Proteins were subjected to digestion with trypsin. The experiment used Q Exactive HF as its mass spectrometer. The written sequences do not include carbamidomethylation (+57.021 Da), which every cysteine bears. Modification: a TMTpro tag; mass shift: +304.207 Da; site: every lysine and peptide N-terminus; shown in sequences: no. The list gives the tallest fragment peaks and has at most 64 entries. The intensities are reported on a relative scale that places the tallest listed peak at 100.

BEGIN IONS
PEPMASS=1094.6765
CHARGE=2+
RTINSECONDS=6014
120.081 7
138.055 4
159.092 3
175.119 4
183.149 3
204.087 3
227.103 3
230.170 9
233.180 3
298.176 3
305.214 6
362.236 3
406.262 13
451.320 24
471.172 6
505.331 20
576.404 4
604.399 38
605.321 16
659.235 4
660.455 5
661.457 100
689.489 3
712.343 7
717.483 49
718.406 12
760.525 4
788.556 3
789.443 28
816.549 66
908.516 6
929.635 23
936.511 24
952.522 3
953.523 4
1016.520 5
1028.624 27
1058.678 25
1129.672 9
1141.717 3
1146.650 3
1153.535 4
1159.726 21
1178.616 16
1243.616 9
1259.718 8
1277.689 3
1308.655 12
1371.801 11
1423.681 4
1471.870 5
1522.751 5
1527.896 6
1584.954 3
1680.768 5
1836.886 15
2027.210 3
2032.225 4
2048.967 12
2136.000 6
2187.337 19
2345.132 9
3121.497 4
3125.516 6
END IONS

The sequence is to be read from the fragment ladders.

Since the precursor at m/z 1094.6765 has charge 2+, its neutral mass is 2187.338 Da.

y series | from C-terminus | start H2O + H+ (19.018):
y1 451.320: +432.302 = K(+304.21)
y3 661.457: +210.137 = a mass that would fit L/I + P
y4 760.525: +99.068 = V
y? 1259.718: +499.193 = an unassigned stretch
y? 1471.870: +212.152 = a mass that would fit L/I + V
y? 1584.954: +113.084 = L/I
Step from the final y ion to the whole peptide (MH+): 603.39 = an unassigned stretch

b series (read from the N-terminus; start 1.007, a proton):
b1 406.262: +405.255 = T with the terminal +304.21
b2 505.331: +99.069 = V
b3 604.399: +99.068 = V
b4 717.483: +113.084 = L/I
b5 816.549: +99.066 = V
b6 929.635: +113.086 = L/I
b7 1058.678: +129.043 = E
b8 1159.726: +101.048 = T
b10 1371.801: +212.075 = a mass that would fit D + P
b? 1527.896: +156.095 = a mass that would fit R, or G + V
End of the b ladder to MH+ - H2O: 642.44 = an unassigned stretch

Across the two ladders, b 1371.801 to the complement of y 760.525: 57.03 = G

So far the sequence reads TVVLVLET<212.075>GV<210.137>K, with masses in place of the unread parts. Each L may be isoleucine.

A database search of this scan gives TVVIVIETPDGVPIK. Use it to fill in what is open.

Gap 212.075 -> PD (212.080)
Gap 210.137 -> PI (210.137)
Total: 2187.338 Da calculated, 2187.338 Da from the precursor.

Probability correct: 99%
Peaks accounted for: 451.320 is y1, 661.457 is y3, 760.525 is y4, 1259.718 is y9, 1471.870 is y11, 1584.954 is y12, 406.262 is b1, 505.331 is b2, 604.399 is b3, 717.483 is b4, 816.549 is b5, 929.635 is b6, 1058.678 is b7, 1159.726 is b8, 1371.801 is b10, 1527.896 is b12, 1141.717 is b8-H2O, 576.404 is a3, 689.489 is a4, 788.556 is a5, 305.214 is tag ion